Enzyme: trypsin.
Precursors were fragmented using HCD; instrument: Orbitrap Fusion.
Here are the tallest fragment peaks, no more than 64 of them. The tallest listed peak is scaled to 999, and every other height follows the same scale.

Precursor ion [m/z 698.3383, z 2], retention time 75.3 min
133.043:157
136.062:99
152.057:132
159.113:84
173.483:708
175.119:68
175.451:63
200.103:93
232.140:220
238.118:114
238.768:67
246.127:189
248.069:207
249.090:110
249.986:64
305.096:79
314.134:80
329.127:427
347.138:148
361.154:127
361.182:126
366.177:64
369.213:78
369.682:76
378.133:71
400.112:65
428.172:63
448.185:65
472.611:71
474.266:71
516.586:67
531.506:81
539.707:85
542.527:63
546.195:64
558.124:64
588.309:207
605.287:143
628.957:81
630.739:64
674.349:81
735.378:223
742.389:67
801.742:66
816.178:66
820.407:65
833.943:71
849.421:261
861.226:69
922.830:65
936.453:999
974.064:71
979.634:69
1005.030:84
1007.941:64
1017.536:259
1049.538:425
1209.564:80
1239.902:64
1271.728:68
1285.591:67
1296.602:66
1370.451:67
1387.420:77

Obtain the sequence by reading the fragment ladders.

The 2+ precursor at m/z 698.3383 corresponds to a neutral mass of 1394.662 Da.

Beginning at water plus a proton (19.018), read the y ions from the C-terminus:
y1 175.119: +156.101 = R
y2 232.140: +57.021 = G
y3 361.182: +129.042 = E
y4 474.266: +113.084 = L/I
y5 588.309: +114.043 = N
y6 735.378: +147.069 = F
y7 849.421: +114.043 = N
y8 936.453: +87.032 = S
y9 1049.538: +113.085 = L/I
y10 1209.564: +160.026 = C(+57.02)
y11 1296.602: +87.038 = S
From the final y ion to the full peptide (MH+): 99.07 = V

The sequence assigned to this spectrum is VSC(cam)LSNFNLEGR, and its computed mass is 1394.661 Da. Caveat: nothing in these steps tells L from I.

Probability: 99%
Interpreted peaks: {"936.453": "y8", "329.127": "b3-H2O", "1049.538": "y9", "849.421": "y7", "735.378": "y6", "232.140": "y2", "588.309": "y5", "248.069": "internal SC(cam)", "133.043": "imm C(cam)", "347.138": "b3", "605.287": "y10(2+)", "361.154": "internal SC(cam)L", "361.182": "y3", "159.113": "a2", "1209.564": "y10", "474.266": "y4", "175.119": "y1", "1296.602": "y11", "448.185": "internal SC(cam)LS"}